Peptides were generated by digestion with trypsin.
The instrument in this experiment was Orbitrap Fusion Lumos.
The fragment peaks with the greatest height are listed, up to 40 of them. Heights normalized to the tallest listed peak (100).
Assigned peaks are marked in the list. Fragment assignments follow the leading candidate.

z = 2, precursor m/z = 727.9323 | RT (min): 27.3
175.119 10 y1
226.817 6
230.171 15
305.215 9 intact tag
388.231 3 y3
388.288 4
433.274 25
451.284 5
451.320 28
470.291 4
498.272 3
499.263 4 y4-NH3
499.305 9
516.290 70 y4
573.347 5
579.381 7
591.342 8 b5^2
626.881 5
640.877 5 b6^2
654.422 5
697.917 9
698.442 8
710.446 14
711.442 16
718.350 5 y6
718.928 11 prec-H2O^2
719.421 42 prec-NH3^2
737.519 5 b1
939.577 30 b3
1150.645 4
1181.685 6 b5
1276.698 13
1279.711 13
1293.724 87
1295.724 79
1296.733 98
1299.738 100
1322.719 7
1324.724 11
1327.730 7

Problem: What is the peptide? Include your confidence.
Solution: (tmtpro)-K(tmtpro)SDQNVR
Certainty: 99%

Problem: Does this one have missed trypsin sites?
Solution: The enzyme failed to cut after K1, giving a count of 1.

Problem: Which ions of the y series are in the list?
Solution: y1, y3, y4 and y6.